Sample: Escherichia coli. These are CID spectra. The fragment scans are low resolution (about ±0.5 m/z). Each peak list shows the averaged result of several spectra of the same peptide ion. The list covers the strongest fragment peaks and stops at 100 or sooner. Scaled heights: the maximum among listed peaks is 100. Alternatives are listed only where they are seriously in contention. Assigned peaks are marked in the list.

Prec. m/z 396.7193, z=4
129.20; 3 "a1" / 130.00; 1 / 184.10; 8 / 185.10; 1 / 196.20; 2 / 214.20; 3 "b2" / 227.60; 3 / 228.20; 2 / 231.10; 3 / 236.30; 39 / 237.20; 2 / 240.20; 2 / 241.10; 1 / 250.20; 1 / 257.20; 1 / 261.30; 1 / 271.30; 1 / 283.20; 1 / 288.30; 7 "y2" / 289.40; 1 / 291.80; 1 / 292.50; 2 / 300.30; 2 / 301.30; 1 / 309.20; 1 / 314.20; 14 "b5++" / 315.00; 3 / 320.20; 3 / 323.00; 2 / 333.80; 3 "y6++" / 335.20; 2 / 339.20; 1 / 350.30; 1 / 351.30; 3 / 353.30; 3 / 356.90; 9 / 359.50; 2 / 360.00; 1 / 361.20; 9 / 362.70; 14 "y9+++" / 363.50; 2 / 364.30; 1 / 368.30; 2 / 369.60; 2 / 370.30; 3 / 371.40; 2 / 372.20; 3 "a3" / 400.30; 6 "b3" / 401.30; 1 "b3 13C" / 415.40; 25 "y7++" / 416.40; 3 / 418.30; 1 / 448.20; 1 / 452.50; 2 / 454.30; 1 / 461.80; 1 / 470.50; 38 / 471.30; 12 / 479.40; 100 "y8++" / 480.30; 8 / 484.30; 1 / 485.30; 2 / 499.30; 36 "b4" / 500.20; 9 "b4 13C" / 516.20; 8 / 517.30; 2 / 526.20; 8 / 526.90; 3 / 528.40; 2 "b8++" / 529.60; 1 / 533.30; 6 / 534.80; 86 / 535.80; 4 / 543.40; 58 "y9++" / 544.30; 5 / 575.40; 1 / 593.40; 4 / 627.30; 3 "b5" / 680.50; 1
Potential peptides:
1. RGWVQQYHIGALR (confidence 99%)
Molecular formula: C72H110N24O17 | Calculated monoisotopic mass: 1582.8481 Da | Bonds covered: 8 of 12 | Source protein: Uronate isomerase (uxaC, P0A8G3) | Residues: 290-302 | Protein's organism: Escherichia coli